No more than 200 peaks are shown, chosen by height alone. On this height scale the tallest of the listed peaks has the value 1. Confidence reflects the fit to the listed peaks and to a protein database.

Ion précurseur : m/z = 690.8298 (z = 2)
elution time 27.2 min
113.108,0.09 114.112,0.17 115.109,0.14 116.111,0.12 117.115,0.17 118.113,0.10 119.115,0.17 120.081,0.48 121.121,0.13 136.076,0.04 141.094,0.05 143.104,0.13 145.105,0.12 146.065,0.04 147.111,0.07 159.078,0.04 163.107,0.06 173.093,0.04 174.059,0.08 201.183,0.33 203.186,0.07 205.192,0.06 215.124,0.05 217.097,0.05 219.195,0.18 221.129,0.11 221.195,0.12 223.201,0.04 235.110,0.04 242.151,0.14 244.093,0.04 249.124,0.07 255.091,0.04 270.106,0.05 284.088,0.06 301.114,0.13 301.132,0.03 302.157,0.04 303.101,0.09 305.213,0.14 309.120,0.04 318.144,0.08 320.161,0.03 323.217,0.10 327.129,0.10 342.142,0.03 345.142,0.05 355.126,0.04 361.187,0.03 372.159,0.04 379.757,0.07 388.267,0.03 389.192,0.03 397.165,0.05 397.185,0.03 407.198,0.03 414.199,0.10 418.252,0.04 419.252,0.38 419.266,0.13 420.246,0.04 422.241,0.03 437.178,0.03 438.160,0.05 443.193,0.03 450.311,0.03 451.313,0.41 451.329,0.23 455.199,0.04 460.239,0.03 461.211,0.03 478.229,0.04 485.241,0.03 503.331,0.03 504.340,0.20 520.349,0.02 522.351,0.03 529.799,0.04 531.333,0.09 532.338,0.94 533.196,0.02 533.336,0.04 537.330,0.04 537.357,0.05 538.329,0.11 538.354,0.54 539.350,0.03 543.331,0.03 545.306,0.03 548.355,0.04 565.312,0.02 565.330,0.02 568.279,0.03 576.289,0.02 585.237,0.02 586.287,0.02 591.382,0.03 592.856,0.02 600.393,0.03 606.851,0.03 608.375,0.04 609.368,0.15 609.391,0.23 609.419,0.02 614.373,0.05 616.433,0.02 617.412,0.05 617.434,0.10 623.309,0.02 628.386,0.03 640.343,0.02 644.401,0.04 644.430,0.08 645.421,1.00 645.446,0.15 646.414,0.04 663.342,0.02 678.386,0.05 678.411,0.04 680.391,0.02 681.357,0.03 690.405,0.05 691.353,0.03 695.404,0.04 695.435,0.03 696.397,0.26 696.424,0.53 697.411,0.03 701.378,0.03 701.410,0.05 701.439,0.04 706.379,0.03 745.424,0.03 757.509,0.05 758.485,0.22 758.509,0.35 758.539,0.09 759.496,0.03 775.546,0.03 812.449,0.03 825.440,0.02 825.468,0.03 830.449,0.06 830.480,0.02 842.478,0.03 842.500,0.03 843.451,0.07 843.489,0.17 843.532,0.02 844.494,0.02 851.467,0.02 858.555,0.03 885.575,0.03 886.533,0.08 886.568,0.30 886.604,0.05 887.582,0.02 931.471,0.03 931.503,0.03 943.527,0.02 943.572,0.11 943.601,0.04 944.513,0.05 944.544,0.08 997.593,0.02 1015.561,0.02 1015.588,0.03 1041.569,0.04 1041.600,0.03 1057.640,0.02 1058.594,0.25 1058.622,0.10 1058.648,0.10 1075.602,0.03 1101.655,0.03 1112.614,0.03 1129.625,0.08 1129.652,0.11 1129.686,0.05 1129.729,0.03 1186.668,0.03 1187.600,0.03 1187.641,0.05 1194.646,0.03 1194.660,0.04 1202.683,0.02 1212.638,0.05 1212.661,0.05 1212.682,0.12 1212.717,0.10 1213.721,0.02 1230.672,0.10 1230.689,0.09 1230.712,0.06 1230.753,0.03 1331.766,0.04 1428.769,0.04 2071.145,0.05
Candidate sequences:
1. [Acetyl]-MEFTESYK[iTRAQ8plex] (confidence 90%)
Elemental formula: C55[13C]7H93N12[15N]O20S
Theoretical neutral mass: 1379.6586 Da
Error: -9.8 ppm
Intensity explained: 13%
Cleavages seen: 7 of 7
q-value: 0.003
Neutral mass: 1379.645 Da
Peak identities: 451.313 y_1, 614.373 y_2, 701.410 y_3, 830.449 y_4, 931.503 y_5, 174.059 b_1, 303.101 b_2, 812.449 y_4-H2O, 533.196 b_4-H2O, 146.065 a_1, 136.076 imm Y, 305.213 tag ion, 113.108 reporter ion, 114.112 reporter ion, 115.109 reporter ion, 116.111 reporter ion, 117.115 reporter ion, 118.113 reporter ion, 119.115 reporter ion, 121.121 reporter ion

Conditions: The sample was sourced from Arachis hypogaea. The sample: run type: fraction series; material: shell; extract: high-pH reversed-phase peptide fraction; itraq channels: mixed treatment conditions. The sample was digested using trypsin. Analysis was carried out on TripleTOF 5600.